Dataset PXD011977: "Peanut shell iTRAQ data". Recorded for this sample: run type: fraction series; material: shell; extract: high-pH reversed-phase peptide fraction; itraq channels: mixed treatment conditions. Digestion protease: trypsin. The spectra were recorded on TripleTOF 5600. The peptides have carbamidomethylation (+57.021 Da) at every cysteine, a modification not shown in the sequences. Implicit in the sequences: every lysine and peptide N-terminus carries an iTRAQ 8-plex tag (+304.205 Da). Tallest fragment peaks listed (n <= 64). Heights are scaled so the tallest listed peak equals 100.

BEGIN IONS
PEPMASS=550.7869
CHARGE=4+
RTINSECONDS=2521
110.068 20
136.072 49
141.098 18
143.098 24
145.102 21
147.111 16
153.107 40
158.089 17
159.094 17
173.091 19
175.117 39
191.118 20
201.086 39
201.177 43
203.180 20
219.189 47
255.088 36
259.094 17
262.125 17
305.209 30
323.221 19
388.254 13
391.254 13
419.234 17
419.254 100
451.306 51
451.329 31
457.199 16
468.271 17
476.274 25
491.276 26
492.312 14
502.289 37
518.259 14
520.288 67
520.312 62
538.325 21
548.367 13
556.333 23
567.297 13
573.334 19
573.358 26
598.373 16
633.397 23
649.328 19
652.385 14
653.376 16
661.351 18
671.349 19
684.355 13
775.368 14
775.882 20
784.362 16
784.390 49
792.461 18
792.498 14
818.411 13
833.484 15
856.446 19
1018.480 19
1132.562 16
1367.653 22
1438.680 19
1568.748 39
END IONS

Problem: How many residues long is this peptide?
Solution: A total of 16 residues.

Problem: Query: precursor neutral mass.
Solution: 2199.118 Da, calculated as (m/z − 1.00728) × 4.

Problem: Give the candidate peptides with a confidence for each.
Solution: NTLEAAFNAEFN(deam)EIRR, strong, 95%

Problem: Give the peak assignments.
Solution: 175.117 y1, 391.254 a1, 419.254 b1, 492.312 a2, 502.289 b2-H2O, 518.259 y8++, 520.312 b2, 573.358 y4, 633.397 b3, 671.349 y5-NH3, 775.368 y13-H2O++, 784.390 y13++, 818.411 y6-NH3, 833.484 b5, 1018.480 y8-NH3, 1367.653 y11, 1438.680 y12

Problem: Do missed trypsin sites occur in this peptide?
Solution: 1 left uncut: after R15.

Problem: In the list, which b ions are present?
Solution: b1, b2, b3 and b5.

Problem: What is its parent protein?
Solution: Allergen Ara h 1, clone P17 (P43237), residues 313 to 328; the same sequence is also encoded elsewhere (other genes: 6).